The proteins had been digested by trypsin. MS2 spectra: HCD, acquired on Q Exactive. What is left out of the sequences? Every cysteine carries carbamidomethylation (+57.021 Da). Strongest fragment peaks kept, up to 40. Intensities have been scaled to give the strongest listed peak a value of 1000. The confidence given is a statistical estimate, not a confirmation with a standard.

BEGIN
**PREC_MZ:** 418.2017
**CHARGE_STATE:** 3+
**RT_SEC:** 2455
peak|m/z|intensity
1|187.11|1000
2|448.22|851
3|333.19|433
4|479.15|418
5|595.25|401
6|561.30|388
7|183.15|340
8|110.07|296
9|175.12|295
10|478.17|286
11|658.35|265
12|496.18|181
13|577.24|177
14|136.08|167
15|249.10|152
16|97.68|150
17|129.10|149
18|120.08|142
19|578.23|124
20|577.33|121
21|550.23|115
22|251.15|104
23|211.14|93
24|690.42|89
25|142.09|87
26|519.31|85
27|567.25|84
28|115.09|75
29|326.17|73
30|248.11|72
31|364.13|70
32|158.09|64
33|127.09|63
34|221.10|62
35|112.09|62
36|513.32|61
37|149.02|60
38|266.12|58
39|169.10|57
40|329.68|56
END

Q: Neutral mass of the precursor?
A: The expression (m/z − 1.00728) × 3 evaluates to 1251.583 Da.

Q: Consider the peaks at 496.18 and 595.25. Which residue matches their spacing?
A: The match is valine (V): gap 99.07, residue mass 99.07.

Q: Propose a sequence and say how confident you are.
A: QHDDVPLDSAR, 99%

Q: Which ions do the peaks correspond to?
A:
H immonium 110.07
R-NH3 immonium 112.09
y1-NH3 158.09
y1 175.12
internal-PL-CO 183.15
internal-PL 211.14
b2-H2O 248.11
b2-NH3 249.10
b2 266.12
internal-PLD 326.17
y6^2 329.68
y3 333.19
b3-NH3 364.13
y4 448.22
b4-H2O 478.17
b4-NH3 479.15
b4 496.18
y5 561.30
a5 567.25
b5-H2O 577.24
b5-NH3 578.23
b5 595.25
y6 658.35

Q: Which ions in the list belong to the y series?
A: y1, y3, y4, y5 and y6.

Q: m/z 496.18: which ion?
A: The peak at m/z 496.18 is assigned to b4, which represents the first 4 residues (QHDD), charge 1+.